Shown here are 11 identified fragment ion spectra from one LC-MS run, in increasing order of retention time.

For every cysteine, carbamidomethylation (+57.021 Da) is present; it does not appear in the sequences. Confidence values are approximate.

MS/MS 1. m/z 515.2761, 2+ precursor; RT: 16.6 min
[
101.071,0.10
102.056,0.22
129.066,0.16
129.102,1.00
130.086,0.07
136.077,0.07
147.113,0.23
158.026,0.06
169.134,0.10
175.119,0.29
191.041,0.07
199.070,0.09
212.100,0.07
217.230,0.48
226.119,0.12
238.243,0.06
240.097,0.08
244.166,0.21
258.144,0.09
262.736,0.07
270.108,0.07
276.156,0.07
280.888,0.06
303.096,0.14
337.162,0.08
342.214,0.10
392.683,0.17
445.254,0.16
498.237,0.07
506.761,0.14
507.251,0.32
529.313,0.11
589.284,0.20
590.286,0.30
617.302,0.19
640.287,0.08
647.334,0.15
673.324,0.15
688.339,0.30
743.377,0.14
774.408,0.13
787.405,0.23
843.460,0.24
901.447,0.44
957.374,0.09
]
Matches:
* KNVAGDGVNR (very strong, 99%)
Molecular formula: C41H72N16O15; Species: Homo sapiens; Measured neutral mass: 1028.538 Da
Fragment matches: 175.119 y1; 226.119 b2-NH3; 342.214 b3; 445.254 y4; 506.761 precursor-NH3++; 617.302 y6; 688.339 y7; 787.405 y8; 901.447 y9

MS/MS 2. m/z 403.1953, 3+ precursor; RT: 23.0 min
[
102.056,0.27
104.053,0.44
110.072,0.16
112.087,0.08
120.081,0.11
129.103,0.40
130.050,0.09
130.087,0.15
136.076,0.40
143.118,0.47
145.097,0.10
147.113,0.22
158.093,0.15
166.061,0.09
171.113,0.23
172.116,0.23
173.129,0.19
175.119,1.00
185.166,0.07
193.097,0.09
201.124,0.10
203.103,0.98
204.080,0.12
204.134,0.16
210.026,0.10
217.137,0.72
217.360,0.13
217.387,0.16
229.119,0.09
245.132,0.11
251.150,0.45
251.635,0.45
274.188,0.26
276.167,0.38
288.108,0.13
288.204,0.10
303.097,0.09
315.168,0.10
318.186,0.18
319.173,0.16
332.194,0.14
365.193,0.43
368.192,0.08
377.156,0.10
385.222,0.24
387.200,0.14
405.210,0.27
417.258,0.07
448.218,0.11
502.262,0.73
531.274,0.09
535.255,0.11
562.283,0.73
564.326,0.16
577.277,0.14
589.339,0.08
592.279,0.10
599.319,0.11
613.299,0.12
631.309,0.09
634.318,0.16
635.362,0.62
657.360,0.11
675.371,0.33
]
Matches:
* IHNPDEPETR (very strong, 99%)
Molecular formula: C50H78N16O19; Species: Homo sapiens; Measured neutral mass: 1206.564 Da
Fragment matches: 102.056 immonium E; 110.072 immonium H; 112.087 immonium R-NH3; 158.093 y1-NH3; 175.119 y1; 251.150 b2; 251.635 y4++; 276.167 y2; 365.193 b3; 387.200 y3-H2O; 405.210 y3; 502.262 y4; 577.277 b5; 613.299 y5-H2O; 631.309 y5

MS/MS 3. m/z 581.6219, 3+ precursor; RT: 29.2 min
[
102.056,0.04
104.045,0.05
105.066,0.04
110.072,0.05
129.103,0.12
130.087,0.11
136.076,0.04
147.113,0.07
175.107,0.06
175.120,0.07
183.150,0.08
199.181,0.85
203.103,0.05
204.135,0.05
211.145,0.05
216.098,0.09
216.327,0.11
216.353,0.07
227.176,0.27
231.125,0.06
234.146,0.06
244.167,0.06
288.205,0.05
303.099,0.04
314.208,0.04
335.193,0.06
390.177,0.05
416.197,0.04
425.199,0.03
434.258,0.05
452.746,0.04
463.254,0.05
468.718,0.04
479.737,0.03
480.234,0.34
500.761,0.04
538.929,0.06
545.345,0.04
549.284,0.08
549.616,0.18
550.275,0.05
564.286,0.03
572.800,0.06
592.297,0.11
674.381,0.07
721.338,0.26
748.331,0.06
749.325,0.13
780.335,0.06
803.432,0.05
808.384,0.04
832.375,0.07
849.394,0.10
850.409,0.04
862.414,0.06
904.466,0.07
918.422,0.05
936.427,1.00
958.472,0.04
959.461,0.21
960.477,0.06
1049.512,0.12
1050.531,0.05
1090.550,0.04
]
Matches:
* KHNLCGETEEEKIR (strong, 90%)
Molecular formula: C71H119N23O26S; Measured neutral mass: 1741.844 Da
Fragment matches: 102.056 immonium E; 110.072 immonium H; 175.120 y1; 288.205 y2; 452.746 y7++; 538.929 y13+++; 545.345 y4; 674.381 y5; 803.432 y6; 904.466 y7; 1090.550 y9

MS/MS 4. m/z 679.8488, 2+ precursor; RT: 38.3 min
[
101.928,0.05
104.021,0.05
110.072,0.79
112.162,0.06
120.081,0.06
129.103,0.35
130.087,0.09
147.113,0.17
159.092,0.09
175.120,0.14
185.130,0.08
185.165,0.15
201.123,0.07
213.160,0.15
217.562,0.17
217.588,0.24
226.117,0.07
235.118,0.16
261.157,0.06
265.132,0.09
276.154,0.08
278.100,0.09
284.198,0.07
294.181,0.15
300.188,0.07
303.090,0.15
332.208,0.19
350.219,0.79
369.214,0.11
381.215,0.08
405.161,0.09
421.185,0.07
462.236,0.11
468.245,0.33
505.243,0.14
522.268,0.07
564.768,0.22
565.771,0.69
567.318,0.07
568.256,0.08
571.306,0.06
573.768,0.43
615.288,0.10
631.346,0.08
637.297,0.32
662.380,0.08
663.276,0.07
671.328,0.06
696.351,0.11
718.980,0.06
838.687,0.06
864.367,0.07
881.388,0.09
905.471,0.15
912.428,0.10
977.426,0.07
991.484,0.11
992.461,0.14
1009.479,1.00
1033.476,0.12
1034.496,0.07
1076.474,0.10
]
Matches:
* LVHPTDKFCNK (very strong, 99%)
Molecular formula: C60H95N17O17S; Species: Homo sapiens; Measured neutral mass: 1357.683 Da
Fragment matches: 110.072 immonium H; 120.081 immonium F; 129.103 y1-H2O; 130.087 y1-NH3; 147.113 y1; 185.165 a2; 213.160 b2; 235.118 internal-HP; 261.157 y2; 332.208 b3-H2O; 350.219 b3; 421.185 y3; 505.243 y8++; 564.768 y9-H2O++; 568.256 y4; 573.768 y9++; 696.351 y5; 912.428 y7; 992.461 y8-NH3; 1009.479 y8

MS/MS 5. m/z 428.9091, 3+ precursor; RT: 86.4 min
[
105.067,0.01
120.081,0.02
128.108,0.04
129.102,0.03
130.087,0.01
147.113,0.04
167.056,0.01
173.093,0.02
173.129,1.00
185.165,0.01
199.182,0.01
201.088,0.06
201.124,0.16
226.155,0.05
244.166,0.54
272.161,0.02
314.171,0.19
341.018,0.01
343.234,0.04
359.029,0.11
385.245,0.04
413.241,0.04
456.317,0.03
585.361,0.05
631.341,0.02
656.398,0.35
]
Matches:
* TELGLDLGLEPK (strong, 90%)
Molecular formula: C57H97N13O20; Species: Homo sapiens; Measured neutral mass: 1283.705 Da
Fragment matches: 129.102 y1-H2O; 130.087 y1-NH3; 147.113 y1; 226.155 y2-H2O; 244.166 y2; 272.161 y5++; 413.241 internal-ELGL; 656.398 y6

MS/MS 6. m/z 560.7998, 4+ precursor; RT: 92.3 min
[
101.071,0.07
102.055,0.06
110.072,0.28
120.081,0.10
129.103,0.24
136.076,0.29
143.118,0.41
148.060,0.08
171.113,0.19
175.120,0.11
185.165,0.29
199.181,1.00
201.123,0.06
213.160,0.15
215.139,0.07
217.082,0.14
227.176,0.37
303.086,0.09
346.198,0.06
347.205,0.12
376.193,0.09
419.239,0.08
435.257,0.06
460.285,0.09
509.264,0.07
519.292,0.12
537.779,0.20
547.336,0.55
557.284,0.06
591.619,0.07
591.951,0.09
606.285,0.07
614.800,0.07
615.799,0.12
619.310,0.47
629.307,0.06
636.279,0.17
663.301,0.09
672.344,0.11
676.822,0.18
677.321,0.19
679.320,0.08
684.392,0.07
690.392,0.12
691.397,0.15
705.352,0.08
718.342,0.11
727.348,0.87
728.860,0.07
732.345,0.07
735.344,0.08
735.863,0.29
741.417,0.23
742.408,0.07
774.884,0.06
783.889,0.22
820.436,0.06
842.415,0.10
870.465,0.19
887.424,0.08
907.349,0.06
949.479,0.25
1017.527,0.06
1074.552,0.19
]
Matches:
* KSLDKDPLLLSGTHVMEGSGR (strong, 90%)
Molecular formula: C95H162N28O32S; Species: Homo sapiens; Measured neutral mass: 2239.170 Da
Fragment matches: 102.055 immonium E; 110.072 immonium H; 175.120 y1; 376.193 y4; 615.799 y12++; 636.279 y6; 672.344 y13++; 735.344 y7
Likely also present: ILTDYGFEGHPFRK, charge 3, m/z 560.62; its peaks: 227.176 b2; 547.336 y4; 684.392 y5; 741.417 y6; 870.465 y7; 1017.527 y8; 1074.552 y9

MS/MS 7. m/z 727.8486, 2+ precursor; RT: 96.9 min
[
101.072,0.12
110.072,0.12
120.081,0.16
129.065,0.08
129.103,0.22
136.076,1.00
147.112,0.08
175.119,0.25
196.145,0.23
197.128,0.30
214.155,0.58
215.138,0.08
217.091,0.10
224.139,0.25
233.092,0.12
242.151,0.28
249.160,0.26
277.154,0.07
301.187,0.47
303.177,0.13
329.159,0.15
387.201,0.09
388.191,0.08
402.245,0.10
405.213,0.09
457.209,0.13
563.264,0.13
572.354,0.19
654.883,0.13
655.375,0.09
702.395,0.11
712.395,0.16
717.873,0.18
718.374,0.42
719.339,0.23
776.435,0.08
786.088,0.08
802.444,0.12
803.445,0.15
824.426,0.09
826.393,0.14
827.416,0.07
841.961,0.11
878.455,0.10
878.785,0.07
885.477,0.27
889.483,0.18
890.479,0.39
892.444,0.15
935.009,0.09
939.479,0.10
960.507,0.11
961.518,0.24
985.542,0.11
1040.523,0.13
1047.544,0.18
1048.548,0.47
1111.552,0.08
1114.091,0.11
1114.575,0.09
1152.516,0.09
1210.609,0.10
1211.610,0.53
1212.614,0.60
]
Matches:
* RFALSAMDMEQR (strong, 90%)
Molecular formula: C60H99N19O19S2; Species: Homo sapiens; Measured neutral mass: 1453.683 Da
Fragment matches: 101.072 immonium Q; 120.081 immonium F; 175.119 y1; 303.177 y2; 563.264 y4; 719.339 precursor-NH3++; 892.444 b8; 1152.516 b10
Likely also present: QLYSASTEGLLNR, charge 2, m/z 726.38; its peaks: 242.151 b2; 402.245 y3; 405.213 b3; 572.354 y5; 802.444 y7; 889.483 y8; 1047.544 y10; 1210.609 y11

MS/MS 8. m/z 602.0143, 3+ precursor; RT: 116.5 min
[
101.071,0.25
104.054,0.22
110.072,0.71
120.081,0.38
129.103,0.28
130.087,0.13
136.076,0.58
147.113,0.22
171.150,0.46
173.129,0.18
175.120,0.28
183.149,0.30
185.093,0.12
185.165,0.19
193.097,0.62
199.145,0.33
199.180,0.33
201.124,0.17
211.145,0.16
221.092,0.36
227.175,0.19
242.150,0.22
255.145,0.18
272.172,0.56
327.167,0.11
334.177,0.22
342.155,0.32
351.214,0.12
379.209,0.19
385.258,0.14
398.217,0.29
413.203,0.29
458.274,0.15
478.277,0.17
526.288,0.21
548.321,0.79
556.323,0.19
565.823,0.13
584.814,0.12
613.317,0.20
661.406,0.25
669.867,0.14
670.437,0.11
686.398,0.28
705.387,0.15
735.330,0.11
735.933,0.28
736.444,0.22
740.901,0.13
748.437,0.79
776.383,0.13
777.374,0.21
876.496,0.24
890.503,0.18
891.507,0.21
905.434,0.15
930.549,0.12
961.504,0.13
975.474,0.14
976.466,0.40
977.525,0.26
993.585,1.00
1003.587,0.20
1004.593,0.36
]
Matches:
* GYIVGAIHPVIQPVGQR (strong, 90%)
Molecular formula: C83H134N24O21; Species: Homo sapiens; Measured neutral mass: 1803.021 Da
Fragment matches: 101.071 immonium Q; 110.072 immonium H; 136.076 immonium Y; 175.120 y1; 193.097 a2; 221.092 b2; 242.150 internal-GAI; 334.177 b3; 379.209 internal-GAIH; 556.323 y5; 565.823 y10++; 686.398 y13++; 735.933 y14++; 993.585 y9

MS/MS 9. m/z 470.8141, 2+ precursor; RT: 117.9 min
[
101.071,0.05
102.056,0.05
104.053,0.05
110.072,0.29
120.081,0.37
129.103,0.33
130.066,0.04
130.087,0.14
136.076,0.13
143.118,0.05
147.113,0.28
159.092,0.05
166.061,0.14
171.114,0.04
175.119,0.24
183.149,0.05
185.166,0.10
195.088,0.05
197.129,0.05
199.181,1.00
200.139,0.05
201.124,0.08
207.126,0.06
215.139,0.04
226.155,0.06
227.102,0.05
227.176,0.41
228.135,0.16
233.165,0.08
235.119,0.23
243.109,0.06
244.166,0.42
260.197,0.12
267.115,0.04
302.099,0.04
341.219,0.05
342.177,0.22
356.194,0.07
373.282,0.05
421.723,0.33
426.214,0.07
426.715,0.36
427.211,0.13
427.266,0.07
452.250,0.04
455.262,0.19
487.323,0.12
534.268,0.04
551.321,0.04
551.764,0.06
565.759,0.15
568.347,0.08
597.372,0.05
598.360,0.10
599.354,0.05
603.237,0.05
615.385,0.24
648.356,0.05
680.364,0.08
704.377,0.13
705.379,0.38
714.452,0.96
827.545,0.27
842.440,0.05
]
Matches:
* LLVQNILK (very strong, 99%)
Molecular formula: C44H81N11O11; Species: Homo sapiens; Measured neutral mass: 939.614 Da
Fragment matches: 101.071 immonium Q; 129.103 y1-H2O; 130.087 y1-NH3; 147.113 y1; 199.181 a2; 200.139 internal-VQ-CO; 227.176 b2; 228.135 internal-VQ; 243.109 internal-QN; 244.166 y4++; 260.197 y2; 341.219 internal-LVQ; 342.177 internal-VQN; 356.194 internal-QNI; 373.282 y3; 455.262 internal-LVQN; 487.323 y4; 551.321 b5-NH3; 568.347 b5; 598.360 y5-NH3; 615.385 y5; 714.452 y6

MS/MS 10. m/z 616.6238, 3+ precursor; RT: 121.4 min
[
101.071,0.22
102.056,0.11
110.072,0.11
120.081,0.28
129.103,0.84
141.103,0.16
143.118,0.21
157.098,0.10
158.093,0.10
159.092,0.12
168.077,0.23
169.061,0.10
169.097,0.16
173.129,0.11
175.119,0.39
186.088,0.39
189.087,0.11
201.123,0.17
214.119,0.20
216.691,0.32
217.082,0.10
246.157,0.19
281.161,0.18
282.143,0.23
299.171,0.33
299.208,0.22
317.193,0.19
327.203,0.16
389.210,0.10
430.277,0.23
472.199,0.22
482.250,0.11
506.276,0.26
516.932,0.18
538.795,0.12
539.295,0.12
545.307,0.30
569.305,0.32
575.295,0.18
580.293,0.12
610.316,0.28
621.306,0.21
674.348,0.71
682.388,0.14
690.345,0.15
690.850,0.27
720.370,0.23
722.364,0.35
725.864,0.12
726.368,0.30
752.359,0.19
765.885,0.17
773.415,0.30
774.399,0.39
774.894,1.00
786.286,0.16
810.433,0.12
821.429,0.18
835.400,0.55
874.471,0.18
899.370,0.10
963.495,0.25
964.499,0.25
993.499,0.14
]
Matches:
* CGHSQSELQVFWVDR (very strong, 99%)
Molecular formula: C80H118N24O25S; Species: Homo sapiens; Measured neutral mass: 1846.850 Da
Fragment matches: 101.071 immonium Q; 102.056 immonium E; 110.072 immonium H; 120.081 immonium F; 158.093 y1-NH3; 159.092 immonium W; 175.119 y1; 575.295 y4; 722.364 y5; 786.286 b7; 821.429 y6; 899.370 b8
Likely also present: QGLPATSDIKDVDSLMR, charge 3, m/z 615.98; its peaks: 186.088 b2; 299.171 b3; 506.276 y4; 621.306 y5; 720.370 y6; 835.400 y7; 963.495 y8

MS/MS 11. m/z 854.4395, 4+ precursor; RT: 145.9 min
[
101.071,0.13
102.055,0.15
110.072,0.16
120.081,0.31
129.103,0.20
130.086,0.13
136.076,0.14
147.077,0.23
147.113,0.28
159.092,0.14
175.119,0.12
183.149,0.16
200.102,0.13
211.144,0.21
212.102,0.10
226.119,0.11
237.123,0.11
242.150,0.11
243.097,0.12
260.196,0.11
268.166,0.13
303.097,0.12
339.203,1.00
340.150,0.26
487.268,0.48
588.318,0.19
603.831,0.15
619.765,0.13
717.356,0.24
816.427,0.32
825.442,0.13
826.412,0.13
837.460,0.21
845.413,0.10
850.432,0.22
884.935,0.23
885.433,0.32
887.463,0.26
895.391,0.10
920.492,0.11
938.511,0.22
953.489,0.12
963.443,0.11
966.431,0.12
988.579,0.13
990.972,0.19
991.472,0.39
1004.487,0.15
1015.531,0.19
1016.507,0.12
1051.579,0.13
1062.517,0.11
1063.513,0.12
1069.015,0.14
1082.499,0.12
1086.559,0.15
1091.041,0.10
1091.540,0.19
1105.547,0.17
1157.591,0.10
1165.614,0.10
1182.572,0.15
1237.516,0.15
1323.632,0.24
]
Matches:
* VRQPNLETINLEWDHPEHPNGIMIGYTLK (strong, 90%)
Molecular formula: C153H236N42O45S; Species: Homo sapiens; Measured neutral mass: 3413.729 Da
Fragment matches: 101.071 immonium Q; 102.055 immonium E; 110.072 immonium H; 120.081 b2-NH3++; 129.103 y1-H2O; 130.086 y1-NH3; 136.076 immonium Y; 147.113 y1; 159.092 immonium W; 260.196 y2; 339.203 y6-NH3++; 603.831 y11++; 825.442 y7; 826.412 b21+++; 837.460 b7; 845.413 y15-NH3++; 920.492 b8-H2O; 938.511 b8; 1004.487 y17++; 1051.579 b9; 1069.015 y18++; 1165.614 b10; 1182.572 y20++

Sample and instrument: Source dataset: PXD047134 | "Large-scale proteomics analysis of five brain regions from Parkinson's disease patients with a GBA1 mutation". The sample derives from Homo sapiens. Tissue lysed in 5% SDS, S-Trap digestion with trypsin, nanoUPLC C18 (T3 HSS) 150 min gradient, Q Exactive HFX, data-dependent acquisition Top20. Experimental condition: material: brain tissue; clinical group: idiopathic Parkinson's disease. Proteins were digested with trypsin. Fragmentation | HCD.